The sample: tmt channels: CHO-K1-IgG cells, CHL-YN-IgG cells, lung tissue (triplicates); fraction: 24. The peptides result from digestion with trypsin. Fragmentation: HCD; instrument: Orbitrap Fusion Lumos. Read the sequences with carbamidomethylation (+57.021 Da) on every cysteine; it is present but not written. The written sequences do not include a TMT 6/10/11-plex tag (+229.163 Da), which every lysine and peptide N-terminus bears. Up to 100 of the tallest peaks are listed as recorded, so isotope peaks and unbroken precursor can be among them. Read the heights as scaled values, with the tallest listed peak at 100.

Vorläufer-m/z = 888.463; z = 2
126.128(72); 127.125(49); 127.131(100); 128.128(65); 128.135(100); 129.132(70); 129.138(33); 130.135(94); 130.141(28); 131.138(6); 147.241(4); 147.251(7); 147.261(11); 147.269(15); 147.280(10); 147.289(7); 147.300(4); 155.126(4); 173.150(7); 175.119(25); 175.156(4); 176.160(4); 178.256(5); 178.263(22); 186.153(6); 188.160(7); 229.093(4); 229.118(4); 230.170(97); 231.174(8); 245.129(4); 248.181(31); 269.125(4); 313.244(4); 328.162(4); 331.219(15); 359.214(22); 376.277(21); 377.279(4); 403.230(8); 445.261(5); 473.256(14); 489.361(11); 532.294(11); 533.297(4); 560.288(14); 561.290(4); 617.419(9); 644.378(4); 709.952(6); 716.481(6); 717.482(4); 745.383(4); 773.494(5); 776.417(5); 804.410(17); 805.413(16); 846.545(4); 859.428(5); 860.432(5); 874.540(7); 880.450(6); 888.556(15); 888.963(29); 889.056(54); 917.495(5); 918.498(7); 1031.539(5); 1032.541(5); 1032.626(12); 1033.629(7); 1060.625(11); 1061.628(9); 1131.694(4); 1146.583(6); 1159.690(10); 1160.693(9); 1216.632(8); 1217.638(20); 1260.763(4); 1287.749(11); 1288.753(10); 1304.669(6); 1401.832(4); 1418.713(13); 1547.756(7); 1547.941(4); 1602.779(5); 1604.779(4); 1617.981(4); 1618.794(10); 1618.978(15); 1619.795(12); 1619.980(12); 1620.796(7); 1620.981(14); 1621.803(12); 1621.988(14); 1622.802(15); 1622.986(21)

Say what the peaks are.
175.12 [y1 +R]; 403.23 [y3 +VE]; 745.38 [y6 +NVE]; 859.43 [y7 +N]; 1216.63 [y10 +PFI]; 359.21 [b1 +E]; 473.26 [b2 +N]; 560.29 [b3 +S]; 804.41 [b5 +PF]; 917.50 [b6 +I]; 1031.54 [b7 +N]; 331.22 [a1]; 445.26 [a2]; 532.29 [a3]; 776.42 [a5]; 328.16 [int(NNV)]; 230.17 [cleaved tag]; 126.13 [reporter ion]; 127.13 [reporter ion]; 127.13 [reporter ion]; 128.13 [reporter ion]; 128.14 [reporter ion]; 129.13 [reporter ion]; 129.14 [reporter ion]; 130.14 [reporter ion]; 130.14 [reporter ion]; 131.14 [reporter ion]; 231.17 [cleaved tag 13C]; 533.30 [a3 13C]; 561.29 [b3 13C]; 805.41 [b5 13C]; 860.43 [y7 13C]; 1032.54 [b7 13C]

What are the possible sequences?
#1 ENSPFINNVEVER - 99%
Likely co-fragmented peptide: EKGTWVQLK/2 at m/z 888.56, with 376.28 [y1]; 489.36 [y2]; 617.42 [y3]; 773.49 [b3]; 874.54 [b4]; 1060.63 [b5]; 1159.69 [b6]; 1287.75 [b7]